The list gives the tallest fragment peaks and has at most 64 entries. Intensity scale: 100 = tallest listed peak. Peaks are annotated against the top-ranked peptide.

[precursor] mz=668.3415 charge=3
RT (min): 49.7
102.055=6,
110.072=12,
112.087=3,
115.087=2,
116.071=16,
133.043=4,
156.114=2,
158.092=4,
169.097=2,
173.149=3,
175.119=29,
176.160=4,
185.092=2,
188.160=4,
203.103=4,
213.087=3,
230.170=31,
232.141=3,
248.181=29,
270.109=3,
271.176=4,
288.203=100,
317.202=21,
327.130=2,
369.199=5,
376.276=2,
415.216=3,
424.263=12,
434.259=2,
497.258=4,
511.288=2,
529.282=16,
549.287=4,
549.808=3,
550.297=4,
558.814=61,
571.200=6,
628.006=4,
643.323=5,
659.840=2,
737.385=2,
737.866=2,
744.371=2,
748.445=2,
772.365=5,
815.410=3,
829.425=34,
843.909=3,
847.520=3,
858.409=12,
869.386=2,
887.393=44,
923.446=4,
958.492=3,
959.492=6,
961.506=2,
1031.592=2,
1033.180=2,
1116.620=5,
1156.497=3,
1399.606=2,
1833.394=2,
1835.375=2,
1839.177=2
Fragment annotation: 175.119 = y1+ +R; 288.203 = y2+ +I; 847.520 = y5+ +SK[TMT6plex]D; 424.263 = y5++; 1116.620 = y8+ +PGD; 558.814 = y8++; 737.866 = y11++ +NED; 843.909 = y13++ +PD; 317.202 = b1+ +[TMT6plex]-S; 529.282 = b3+ +PD; 643.323 = b4+ +N; 772.365 = b5+ +E; 887.393 = b6+ +D; 1156.497 = b9+ +PGD; 858.409 = b12++ +SK[TMT6plex]D; 158.092 = y1-NH3+; 271.176 = y2-NH3+; 549.808 = y8-H2O++; 550.297 = y8-NH3++; 869.386 = b6-H2O+; 744.371 = a5+; 185.092 = internal-PD-CO; 213.087 = internal-PD; 270.109 = internal-DPG; 327.130 = internal-PDN; 571.200 = internal-PDNED; 829.425 = internal-PGDSK[TMT6plex]D; 102.055 = immonium E; 112.087 = immonium R-NH3; 230.170 = whole tag
Assignment: [TMT6plex]-SPDNEDPGDSK[TMT6plex]DIR
Conf.: 99%
Modified residues: a TMT 6/10/11-plex tag on the N-terminus and a TMT 6/10/11-plex tag on K11
Formula: C77[13C]8H137N21[15N]2O32
Calculated monoisotopic mass: 2002.0009 Da
Intensity explained: 74%
Backbone bonds with an ion: 8 of 13
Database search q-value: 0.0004
Protein's organism: Mus musculus
Neutral mass: 2002.003 Da
Residues the ladder does not order: P2-D3, P7-D9, S10-D12

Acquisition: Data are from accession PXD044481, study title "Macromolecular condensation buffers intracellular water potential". The sample is from Mus musculus. Digestion enzyme: trypsin. Peptides were fragmented with HCD and the spectra were recorded on Q Exactive.